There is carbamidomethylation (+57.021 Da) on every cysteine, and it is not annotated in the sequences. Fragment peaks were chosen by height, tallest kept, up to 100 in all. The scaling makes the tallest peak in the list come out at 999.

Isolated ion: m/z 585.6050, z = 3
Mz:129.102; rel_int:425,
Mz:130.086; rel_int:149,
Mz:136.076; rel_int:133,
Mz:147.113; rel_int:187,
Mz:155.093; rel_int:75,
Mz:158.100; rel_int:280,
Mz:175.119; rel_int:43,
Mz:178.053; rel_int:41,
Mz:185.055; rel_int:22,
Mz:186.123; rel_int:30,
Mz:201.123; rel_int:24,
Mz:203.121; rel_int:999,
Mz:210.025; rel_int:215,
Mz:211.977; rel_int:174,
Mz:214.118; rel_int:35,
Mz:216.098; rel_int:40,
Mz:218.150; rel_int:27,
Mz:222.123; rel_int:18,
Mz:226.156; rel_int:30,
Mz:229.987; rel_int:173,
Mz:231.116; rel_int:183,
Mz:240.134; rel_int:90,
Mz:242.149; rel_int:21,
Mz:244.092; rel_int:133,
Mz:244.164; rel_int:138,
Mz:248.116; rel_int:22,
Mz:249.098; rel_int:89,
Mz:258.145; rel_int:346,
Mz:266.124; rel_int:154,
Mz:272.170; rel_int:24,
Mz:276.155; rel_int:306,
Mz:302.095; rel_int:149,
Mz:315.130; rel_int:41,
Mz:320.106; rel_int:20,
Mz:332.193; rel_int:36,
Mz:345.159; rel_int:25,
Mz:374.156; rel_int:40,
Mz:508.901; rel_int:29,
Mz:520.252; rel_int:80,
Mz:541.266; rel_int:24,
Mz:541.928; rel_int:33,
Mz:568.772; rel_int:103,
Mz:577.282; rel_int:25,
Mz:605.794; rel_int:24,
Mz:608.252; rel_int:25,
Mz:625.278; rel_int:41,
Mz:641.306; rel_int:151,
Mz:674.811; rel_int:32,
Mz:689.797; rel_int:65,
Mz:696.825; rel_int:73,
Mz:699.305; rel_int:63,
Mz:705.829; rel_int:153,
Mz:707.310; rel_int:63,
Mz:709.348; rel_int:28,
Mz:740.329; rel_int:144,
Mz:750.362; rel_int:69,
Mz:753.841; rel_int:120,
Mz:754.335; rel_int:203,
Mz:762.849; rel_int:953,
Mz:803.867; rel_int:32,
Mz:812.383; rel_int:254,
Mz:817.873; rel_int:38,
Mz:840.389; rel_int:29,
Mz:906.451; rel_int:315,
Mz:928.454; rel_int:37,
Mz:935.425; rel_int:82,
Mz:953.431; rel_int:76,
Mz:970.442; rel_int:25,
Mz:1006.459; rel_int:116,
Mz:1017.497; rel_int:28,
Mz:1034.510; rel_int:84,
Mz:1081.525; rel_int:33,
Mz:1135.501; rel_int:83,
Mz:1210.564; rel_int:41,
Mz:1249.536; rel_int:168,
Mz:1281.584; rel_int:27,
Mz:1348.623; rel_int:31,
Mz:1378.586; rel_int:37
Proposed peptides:
* MVNEAEKYRNEDEK, 99%
Modifications: none; Theoretical neutral mass: 1753.7941 Da; Precursor mass error: -0.5 ppm; Bonds covered: 9 of 13; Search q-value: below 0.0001; Source protein: Heat shock 70 kDa protein cognate 4 (Hsc70-4, P11147); Neutral mass: 1753.793 Da; Order taken from the database: Y8-D12
Ion assignments: y1-H2O = 129.102 | y1-NH3 = 130.086 | immonium Y = 136.076 | y1 = 147.113 | VN-CO internal = 186.123 | a2 = 203.121 | VN internal = 214.118 | NE-CO internal = 216.098 | b2 = 231.116 | NE internal = 244.092 | y2-H2O = 258.145 | y2 = 276.155 | NEA internal = 315.130 | b3 = 345.159 | y3-NH3 = 374.156 | y12+++ = 508.901 | y8++ = 541.266 | y13+++ = 541.928 | y9++ = 605.794 | y10++ = 641.306 | y11-H2O++ = 696.825 | y11++ = 705.829 | b12++ = 740.329 | y12-H2O++ = 753.841 | y12-NH3++ = 754.335 | y12++ = 762.849 | y13-NH3++ = 803.867 | y13++ = 812.383 | y7-H2O = 935.425 | y7 = 953.431 | y8 = 1081.525 | y9 = 1210.564

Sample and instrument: The sample was taken from Drosophila melanogaster. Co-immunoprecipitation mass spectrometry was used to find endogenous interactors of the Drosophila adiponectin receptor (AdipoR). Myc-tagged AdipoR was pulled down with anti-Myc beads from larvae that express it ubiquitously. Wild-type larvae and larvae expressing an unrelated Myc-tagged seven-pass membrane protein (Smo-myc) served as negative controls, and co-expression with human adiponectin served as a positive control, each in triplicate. Recorded for this sample: material: whole larvae lysate; extract: anti-Myc immunoprecipitation. Enzyme used for proteolysis: trypsin. The experiment used Q Exactive as its mass spectrometer.